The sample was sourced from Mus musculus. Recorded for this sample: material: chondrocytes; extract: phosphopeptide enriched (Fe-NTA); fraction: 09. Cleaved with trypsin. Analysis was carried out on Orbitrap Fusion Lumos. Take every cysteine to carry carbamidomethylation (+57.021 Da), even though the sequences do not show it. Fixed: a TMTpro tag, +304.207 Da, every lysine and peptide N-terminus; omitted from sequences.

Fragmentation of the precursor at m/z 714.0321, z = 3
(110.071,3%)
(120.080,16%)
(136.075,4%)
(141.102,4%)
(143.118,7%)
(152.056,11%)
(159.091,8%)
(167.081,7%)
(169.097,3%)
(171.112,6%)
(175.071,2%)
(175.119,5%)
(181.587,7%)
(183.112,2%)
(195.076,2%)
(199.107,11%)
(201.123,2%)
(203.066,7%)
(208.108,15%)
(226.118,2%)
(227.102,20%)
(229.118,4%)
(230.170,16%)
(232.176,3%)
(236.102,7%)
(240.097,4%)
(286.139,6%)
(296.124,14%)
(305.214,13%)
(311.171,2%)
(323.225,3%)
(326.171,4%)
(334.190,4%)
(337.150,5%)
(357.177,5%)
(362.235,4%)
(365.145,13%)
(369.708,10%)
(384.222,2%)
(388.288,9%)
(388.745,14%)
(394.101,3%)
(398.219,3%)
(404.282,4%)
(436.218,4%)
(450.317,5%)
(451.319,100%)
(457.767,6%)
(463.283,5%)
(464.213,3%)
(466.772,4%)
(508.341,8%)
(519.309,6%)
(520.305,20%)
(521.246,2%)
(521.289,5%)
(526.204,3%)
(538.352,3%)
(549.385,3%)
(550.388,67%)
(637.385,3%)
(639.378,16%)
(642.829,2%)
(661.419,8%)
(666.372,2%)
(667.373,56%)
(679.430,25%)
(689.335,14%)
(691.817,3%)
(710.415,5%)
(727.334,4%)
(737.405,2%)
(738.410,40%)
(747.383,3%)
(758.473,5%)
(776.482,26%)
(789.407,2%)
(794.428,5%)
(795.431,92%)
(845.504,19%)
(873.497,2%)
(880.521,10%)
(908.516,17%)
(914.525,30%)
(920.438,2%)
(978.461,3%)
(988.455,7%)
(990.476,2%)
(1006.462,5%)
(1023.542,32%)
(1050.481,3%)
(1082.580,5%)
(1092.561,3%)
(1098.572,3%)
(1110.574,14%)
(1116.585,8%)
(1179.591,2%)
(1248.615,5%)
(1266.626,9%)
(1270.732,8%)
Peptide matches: {"GTGFAGIDSSS[+79.9663]PEVK": "95%"}
PTMs: phosphorylation on S11
Precursor error: -0.1 ppm
Cleavages seen: 13 of 14
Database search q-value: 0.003
From protein: Poly(rC)-binding protein 1 (Pcbp1, P60335)
Organism: Mus musculus
Precursor neutral mass: 2139.074 Da
Peptide ends: one end was not made by the enzyme
Stretches of unproven order: S10-S11
Matched peaks: 451.319 = y1; 795.431 = b6; 550.388 = y2; 667.373 = b4; 738.410 = b5; 1023.542 = b8; 776.482 = y4; 679.430 = y3; 520.305 = b3; 227.102 = PE internal; 845.504 = y5-H3PO4; 908.516 = b7; 639.378 = a4; 120.080 = immonium F; 388.745 = y4²⁺; 1110.574 = b9; 305.214 = intact tag; 199.107 = PE-CO internal; 880.521 = a7; 1266.626 = b11-H3PO4; 661.419 = y3-H2O; 143.118 = GI-CO internal; 203.066 = DS internal; 286.139 = GID internal; 171.112 = GI internal; 357.177 = AGID internal; 463.283 = b2; 710.415 = a5; 1082.580 = a9; 758.473 = y4-H2O; 362.235 = b1; 466.772 = y6-H3PO4²⁺; 229.118 = ID internal; 326.171 = PEV internal; 1092.561 = b9-H2O; 394.101 = S[+79.9663]PE internal; 201.123 = ID-CO internal; 175.071 = SS internal; 1179.591 = b10-H2O